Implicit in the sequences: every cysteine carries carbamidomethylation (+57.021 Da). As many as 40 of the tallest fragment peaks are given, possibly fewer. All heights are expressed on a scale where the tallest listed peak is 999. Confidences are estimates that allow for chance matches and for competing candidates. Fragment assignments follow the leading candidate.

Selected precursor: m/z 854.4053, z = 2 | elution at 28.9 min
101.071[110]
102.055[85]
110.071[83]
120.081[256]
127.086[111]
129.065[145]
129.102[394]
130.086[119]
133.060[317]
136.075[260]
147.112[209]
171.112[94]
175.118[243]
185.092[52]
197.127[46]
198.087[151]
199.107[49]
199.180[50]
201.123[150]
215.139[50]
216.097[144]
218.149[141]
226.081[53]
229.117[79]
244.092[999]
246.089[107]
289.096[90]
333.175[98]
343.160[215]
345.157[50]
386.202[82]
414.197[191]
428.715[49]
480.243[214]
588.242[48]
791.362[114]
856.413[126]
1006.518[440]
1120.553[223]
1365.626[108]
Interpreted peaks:
m/z 147.112: y1 +K
m/z 218.149: y2 +A
m/z 333.175: y3 +D
m/z 480.243: y4 +F
m/z 1006.518: y9
m/z 1120.553: y10 +N
m/z 588.242: b5
m/z 129.102: y1-H2O
m/z 130.086: y1-NH3
m/z 201.123: y2-NH3
m/z 414.197: int. PTNT
m/z 101.071: Imm-Q
m/z 120.081: Imm-F
Sequence: [Carbamyl]-N[Deamidated]QVAMNPTNTIFDAK (weak, 55%); [Carbamyl]-NQ[Deamidated]VAMNPTNTIFDAK (very weak, 35%)
Species: Homo sapiens
Neutral mass: 1706.796 Da

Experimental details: The sample comes from Homo sapiens. The sample: run type: fraction series; material: post-mortem brain tissue; clinical group: dementia; fraction: ERLIC fraction 12. The peptides come from proteins digested with trypsin. Acquired with HCD fragmentation.